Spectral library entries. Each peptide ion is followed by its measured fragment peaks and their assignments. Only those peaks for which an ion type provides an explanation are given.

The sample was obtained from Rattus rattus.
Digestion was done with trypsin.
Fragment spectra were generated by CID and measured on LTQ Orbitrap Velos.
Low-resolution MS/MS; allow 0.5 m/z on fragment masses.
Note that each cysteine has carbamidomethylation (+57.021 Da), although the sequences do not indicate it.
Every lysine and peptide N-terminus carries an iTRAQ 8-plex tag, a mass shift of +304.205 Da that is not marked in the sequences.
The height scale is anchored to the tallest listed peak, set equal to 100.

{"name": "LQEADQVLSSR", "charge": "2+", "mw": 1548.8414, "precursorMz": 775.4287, "ions": {"1201.6": [10, "b(8)"], "1133.6": [25, "y(10) isotope"], "1132.6": [55, "y(10)"], "1116.6": [18, "y(10)-NH3 isotope"], "1115.6": [37, "y(10)-NH3"], "1114.6": [18, "y(10)-H2O"], "1089.6": [6, "b(7) isotope"], "1088.6": [16, "b(7)"], "1005.6": [13, "y(9) isotope"], "1004.6": [38, "y(9)"], "989.6": [18, "b(6)"], "986.5": [15, "y(9)-H2O"], "876.5": [13, "y(8) isotope"], "875.5": [38, "y(8)"], "862.5": [21, "b(5) isotope"], "861.6": [69, "b(5)"], "805.5": [6, "y(7) isotope"], "804.5": [14, "y(7)"], "746.5": [13, "b(4)"], "690.5": [27, "y(6) isotope"], "689.5": [100, "y(6)"], "676.5": [5, "b(3) isotope"], "675.5": [24, "b(3)"], "672.5": [16, "y(6)-NH3"], "671.5": [13, "y(6)-H2O"], "647.4": [6, "a(3)"], "561.4": [7, "y(5)"], "547.3": [8, "b(2) isotope"], "546.4": [25, "b(2)"], "462.3": [9, "y(4)"], "418.4": [48, "b(1)"], "390.4": [9, "a(1)"], "349.3": [7, "y(3)"]}}
Posterior probability: 0.99